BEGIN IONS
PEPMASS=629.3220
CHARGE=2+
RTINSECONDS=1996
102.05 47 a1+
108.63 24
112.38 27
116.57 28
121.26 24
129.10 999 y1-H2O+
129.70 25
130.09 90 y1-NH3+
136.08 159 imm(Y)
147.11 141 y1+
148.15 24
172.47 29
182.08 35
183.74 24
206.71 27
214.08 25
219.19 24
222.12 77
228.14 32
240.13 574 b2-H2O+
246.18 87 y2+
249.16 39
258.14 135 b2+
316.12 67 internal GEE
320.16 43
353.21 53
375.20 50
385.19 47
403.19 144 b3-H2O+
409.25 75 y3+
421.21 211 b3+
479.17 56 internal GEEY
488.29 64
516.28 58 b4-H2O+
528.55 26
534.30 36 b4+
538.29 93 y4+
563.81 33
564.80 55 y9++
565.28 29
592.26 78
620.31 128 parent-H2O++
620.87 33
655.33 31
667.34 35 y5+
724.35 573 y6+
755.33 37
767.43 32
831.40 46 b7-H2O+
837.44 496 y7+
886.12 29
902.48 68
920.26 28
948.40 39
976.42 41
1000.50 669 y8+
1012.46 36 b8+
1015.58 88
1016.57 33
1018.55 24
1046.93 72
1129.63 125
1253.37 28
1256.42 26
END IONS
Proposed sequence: EKYLGEEYVK 99%
Formula: C58H88N12O19; Intensity explained: 76%; Source protein: Serotransferrin (TF, P02787); Location: 667-676; Species: Homo sapiens; Precursor neutral mass: 1256.629 Da; Order taken from the database: none

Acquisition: The analysed material came from Homo sapiens. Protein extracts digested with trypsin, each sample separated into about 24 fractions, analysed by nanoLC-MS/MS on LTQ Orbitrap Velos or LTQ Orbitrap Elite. Fragmentation was carried out by HCD.